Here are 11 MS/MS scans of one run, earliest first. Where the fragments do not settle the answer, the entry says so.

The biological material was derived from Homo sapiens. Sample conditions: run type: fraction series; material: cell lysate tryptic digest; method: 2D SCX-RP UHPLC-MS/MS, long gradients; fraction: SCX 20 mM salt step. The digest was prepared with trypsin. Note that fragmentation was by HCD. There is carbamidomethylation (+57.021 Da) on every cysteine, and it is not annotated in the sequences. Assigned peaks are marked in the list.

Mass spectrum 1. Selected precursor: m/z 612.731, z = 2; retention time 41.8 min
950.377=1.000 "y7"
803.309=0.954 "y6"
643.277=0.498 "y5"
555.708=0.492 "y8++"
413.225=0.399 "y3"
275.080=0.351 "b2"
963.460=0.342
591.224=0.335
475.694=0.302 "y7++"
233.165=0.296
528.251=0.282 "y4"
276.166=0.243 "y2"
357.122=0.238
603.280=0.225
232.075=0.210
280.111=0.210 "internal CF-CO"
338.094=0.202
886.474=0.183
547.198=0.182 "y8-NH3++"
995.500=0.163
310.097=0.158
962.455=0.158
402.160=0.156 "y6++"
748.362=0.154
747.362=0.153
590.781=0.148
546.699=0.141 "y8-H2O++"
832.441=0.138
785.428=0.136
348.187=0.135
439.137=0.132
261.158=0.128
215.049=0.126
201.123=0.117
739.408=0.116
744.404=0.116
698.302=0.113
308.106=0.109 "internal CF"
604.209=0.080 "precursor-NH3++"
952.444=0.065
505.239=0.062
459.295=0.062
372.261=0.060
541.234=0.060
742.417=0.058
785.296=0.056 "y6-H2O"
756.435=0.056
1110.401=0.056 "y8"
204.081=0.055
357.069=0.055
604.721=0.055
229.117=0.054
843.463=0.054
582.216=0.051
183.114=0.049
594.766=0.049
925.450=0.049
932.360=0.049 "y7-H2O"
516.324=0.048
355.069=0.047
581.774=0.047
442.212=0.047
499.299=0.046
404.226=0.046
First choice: (carb)-ACFCDDHTR (almost certain, 99%)

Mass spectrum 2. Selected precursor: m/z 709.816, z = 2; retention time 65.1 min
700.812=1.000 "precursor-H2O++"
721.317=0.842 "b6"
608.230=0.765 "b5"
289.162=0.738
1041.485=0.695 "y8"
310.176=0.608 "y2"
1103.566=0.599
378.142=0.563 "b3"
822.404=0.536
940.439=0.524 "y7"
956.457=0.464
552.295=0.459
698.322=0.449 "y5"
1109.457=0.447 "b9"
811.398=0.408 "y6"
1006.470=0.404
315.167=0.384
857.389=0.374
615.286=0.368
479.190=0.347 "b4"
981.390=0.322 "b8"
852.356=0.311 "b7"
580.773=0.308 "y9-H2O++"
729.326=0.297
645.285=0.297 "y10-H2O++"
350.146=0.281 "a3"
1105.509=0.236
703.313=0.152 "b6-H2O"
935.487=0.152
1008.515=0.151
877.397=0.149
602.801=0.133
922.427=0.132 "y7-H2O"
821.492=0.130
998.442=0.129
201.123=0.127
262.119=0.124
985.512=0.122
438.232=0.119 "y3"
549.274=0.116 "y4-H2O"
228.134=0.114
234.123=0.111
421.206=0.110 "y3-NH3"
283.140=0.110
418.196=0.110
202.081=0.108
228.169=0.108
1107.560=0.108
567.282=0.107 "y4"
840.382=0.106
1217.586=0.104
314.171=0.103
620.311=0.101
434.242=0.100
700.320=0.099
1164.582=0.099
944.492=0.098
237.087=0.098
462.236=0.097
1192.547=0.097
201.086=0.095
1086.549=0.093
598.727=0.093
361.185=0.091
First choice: (pyro)-QEHTELMEQYK (almost certain, 99%)

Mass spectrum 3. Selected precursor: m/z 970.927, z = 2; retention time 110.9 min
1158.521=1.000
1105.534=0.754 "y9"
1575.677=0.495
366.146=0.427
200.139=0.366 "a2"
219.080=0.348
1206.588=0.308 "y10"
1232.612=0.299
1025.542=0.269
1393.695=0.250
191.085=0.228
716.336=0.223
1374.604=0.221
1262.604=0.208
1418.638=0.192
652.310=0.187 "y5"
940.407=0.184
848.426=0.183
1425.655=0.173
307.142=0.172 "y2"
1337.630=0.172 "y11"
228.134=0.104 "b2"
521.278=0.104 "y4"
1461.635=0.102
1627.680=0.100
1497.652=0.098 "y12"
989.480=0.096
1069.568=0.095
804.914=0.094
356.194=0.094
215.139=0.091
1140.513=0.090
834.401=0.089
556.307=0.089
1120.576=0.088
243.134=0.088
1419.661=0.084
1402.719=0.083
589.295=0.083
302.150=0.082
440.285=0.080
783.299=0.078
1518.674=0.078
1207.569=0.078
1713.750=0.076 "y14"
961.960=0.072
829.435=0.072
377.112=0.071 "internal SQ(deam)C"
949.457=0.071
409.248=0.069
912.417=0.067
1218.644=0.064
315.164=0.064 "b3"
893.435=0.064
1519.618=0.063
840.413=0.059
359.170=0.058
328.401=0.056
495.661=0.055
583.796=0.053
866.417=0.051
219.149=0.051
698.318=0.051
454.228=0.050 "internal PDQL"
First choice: NISQ(deam)CMTPDQLMTLCK (more likely than not, 75%) / NISQCMTPDQLMTLCK with an M+1 precursor (less likely, 25%)
Either deamidation, or the instrument picked a heavier isotope.

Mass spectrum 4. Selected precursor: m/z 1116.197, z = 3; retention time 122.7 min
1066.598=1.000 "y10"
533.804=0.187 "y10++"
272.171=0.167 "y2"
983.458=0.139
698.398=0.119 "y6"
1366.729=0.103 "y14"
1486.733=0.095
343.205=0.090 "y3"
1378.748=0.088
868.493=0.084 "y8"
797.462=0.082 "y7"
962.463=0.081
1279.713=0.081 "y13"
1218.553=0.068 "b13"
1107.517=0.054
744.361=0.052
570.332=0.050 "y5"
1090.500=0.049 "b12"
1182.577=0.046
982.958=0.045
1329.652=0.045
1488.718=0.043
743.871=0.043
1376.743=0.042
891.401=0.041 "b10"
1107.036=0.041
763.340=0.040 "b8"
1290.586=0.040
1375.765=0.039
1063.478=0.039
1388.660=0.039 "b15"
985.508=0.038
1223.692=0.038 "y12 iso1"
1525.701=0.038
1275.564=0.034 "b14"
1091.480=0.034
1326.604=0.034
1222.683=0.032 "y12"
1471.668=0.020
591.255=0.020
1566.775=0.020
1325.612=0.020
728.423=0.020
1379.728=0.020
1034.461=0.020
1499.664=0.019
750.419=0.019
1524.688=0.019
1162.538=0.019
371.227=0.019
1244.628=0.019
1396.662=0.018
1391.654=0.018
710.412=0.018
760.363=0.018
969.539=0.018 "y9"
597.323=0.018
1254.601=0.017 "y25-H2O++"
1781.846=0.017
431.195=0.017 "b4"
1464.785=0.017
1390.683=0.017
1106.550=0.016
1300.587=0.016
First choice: LAMDFGGAGAAQQGLTDSCQSGGVPTAVQNLAPR with an M+1 precursor (about even, 50%) / LAMDFGGAGAAQQGLTDSCQ(deam)SGGVPTAVQNLAPR (about even, 40%)
Either deamidation, or the instrument picked a heavier isotope.

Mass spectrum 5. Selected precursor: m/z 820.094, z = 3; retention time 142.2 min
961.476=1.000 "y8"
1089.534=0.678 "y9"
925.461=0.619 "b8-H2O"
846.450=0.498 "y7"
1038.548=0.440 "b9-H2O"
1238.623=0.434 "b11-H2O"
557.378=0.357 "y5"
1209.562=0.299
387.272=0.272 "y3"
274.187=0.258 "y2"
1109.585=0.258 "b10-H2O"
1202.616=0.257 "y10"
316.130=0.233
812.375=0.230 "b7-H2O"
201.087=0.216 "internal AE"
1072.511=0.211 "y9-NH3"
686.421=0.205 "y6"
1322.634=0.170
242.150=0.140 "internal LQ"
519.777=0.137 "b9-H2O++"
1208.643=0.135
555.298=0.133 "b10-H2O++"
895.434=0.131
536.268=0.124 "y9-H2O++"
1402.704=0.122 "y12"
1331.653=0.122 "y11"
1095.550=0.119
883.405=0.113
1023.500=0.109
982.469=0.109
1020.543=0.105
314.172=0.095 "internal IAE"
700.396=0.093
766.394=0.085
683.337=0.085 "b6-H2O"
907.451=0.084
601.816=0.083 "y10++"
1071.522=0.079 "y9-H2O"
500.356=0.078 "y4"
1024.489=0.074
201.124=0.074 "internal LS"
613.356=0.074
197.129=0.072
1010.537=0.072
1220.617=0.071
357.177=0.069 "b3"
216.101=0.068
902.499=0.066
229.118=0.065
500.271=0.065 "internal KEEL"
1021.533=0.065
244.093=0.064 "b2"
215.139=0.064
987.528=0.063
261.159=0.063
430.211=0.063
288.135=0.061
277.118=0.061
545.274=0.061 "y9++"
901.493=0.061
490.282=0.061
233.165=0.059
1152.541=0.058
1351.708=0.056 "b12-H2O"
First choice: Q(deam)NLSKEELIAELQDCEGLIVR (highly likely, 90%) / QN(deam)LSKEELIAELQDCEGLIVR (less likely, 10%)
Too few site-determining ions to place the modification firmly.

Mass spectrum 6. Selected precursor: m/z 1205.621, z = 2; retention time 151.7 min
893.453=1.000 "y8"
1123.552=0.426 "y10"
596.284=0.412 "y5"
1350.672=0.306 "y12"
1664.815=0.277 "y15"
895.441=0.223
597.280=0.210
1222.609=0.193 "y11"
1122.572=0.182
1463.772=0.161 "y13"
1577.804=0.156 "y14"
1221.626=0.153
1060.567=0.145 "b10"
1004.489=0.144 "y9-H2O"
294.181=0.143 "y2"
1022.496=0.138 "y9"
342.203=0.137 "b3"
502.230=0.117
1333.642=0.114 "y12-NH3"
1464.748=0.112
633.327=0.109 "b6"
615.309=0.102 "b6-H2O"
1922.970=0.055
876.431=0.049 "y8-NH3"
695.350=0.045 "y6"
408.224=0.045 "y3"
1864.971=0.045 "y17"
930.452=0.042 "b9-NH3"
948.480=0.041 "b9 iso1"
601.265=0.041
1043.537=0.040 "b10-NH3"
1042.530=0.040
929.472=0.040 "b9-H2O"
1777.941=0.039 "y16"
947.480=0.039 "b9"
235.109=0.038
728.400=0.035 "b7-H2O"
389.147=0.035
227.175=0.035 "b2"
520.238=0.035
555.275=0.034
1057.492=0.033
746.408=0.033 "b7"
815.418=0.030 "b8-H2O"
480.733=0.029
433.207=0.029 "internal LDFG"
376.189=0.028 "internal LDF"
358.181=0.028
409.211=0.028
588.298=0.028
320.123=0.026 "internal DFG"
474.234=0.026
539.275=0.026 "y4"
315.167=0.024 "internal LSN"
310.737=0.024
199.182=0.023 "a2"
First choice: LLDFGSLSNLQVTQ(deam)PTVGMNFK (almost certain, 98%)

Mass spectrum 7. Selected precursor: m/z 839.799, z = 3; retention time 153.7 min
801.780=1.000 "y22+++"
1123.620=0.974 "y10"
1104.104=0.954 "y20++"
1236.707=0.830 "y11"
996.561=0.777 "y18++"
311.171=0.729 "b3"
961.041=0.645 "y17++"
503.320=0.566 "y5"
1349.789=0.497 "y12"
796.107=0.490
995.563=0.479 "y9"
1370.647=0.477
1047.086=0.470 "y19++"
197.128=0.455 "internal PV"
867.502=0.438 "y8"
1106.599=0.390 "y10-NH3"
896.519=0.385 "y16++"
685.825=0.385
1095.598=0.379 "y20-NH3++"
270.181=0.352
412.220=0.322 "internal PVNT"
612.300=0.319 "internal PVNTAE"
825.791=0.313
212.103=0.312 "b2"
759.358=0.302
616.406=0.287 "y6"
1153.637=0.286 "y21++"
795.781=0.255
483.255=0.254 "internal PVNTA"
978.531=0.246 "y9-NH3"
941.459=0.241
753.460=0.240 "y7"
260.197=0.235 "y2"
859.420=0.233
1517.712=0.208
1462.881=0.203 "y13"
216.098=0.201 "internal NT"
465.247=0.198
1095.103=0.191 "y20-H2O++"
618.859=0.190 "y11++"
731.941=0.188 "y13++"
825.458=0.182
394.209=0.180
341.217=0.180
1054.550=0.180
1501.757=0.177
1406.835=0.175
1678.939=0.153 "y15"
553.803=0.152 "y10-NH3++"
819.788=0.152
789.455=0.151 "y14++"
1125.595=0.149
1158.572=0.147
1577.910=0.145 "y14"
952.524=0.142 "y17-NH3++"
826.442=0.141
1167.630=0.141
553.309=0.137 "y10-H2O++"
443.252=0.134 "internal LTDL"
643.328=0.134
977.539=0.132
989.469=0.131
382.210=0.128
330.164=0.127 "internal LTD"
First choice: (carb)-APVNTAELTDLLIQQNHIGSVIK (almost certain, 99%)

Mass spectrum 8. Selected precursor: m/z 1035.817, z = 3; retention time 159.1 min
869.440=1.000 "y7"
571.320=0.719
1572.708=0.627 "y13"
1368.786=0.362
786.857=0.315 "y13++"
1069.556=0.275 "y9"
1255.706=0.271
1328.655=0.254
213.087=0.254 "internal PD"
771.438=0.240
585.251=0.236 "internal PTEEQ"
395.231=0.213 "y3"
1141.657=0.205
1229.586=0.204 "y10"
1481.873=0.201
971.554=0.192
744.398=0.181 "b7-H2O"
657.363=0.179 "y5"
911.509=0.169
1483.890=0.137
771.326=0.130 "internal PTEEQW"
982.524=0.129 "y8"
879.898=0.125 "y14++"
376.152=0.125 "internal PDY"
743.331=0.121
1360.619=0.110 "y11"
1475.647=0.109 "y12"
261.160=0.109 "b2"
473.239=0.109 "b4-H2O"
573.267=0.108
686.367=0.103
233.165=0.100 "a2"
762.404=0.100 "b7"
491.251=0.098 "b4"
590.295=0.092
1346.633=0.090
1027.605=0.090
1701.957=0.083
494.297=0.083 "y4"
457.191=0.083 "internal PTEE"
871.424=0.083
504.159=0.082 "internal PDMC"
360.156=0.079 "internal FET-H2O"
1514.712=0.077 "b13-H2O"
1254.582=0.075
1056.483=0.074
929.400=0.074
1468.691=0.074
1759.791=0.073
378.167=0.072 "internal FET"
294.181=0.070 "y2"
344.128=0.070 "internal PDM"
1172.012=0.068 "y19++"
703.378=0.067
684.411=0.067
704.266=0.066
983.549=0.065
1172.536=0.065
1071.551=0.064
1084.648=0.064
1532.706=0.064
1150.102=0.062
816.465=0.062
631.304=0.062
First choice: IFETLGTPTEEQWPDMCSLPDYVTFK with an M+1 precursor (highly likely, 90%)

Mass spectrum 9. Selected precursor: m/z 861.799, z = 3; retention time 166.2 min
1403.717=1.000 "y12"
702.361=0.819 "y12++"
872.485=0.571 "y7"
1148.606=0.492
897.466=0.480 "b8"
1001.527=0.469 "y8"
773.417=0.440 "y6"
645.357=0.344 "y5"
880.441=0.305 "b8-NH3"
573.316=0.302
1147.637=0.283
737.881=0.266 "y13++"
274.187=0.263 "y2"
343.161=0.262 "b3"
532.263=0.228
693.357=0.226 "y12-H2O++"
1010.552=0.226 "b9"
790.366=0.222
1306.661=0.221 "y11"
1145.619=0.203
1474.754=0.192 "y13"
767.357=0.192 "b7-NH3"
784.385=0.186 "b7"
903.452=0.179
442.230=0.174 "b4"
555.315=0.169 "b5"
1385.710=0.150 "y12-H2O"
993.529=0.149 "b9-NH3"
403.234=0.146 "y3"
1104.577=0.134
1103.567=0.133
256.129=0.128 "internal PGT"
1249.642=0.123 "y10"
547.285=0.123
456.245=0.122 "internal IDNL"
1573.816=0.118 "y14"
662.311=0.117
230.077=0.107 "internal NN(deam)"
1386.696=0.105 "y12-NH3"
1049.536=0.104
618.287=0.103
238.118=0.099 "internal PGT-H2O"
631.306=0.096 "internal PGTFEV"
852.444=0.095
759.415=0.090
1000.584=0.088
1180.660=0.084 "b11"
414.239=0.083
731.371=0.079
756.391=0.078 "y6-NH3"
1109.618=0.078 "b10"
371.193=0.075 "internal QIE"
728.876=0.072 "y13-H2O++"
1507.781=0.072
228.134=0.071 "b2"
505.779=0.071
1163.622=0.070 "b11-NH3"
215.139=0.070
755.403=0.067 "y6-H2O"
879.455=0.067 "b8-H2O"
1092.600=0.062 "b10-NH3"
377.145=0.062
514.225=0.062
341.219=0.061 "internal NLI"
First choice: INN(deam)VIDNLIVAPGTFEVQIEEVR (highly likely, 90%) / IN(deam)NVIDNLIVAPGTFEVQIEEVR (less likely, 10%)
Too few site-determining ions to place the modification firmly.

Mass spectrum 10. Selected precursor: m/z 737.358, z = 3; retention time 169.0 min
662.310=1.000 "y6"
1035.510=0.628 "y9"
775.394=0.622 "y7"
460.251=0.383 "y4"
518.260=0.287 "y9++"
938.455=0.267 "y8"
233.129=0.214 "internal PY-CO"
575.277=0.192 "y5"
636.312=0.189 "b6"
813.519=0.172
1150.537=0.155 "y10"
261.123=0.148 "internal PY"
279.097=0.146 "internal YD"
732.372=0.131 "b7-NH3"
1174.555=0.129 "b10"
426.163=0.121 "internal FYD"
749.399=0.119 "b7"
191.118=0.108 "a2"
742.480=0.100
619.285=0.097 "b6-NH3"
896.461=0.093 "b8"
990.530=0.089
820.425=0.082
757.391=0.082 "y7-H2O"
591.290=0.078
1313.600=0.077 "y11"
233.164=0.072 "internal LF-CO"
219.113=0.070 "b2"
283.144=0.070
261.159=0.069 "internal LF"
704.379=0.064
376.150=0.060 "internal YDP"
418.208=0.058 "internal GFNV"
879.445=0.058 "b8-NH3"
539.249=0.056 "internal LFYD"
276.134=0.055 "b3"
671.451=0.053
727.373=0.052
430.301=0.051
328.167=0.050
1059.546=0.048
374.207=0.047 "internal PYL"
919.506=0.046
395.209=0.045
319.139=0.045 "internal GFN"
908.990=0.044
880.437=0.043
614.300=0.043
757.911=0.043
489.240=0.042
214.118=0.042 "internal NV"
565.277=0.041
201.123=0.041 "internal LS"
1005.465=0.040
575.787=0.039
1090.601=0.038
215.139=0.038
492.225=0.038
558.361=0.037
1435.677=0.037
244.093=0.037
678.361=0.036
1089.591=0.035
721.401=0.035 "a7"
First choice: AFGFNVLFYDPYLSDGVER with an M+1 precursor (highly likely, 90%)
Probable co-eluting peptide: MTLVASEDYGDTLAAIQGLLK [z=3] - 430.301 = y4; 558.361 = y5; 742.480 = y7; 813.519 = y8

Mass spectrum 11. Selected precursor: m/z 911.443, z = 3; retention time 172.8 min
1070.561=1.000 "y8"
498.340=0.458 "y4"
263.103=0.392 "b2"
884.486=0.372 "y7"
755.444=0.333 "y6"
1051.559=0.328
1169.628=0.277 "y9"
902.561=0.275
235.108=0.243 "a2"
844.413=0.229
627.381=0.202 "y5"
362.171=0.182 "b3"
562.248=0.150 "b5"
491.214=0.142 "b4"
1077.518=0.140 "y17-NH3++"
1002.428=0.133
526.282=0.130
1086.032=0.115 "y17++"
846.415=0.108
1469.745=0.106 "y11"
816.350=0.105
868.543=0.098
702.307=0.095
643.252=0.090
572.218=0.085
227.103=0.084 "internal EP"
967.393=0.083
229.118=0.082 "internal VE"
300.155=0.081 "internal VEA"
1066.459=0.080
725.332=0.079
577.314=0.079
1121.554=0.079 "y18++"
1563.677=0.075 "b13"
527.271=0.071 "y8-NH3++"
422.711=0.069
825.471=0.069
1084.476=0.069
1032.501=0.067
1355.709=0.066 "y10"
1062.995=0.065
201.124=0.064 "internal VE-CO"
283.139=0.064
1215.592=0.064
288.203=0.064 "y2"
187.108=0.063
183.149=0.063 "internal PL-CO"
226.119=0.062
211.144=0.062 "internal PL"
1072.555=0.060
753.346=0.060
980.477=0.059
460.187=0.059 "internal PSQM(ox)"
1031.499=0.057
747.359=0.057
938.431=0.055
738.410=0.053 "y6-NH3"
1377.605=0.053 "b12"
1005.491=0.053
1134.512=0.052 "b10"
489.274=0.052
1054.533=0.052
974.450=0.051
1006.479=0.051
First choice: DFVEAPSQM(ox)LENWVWEQEPLLR (almost certain, 99%)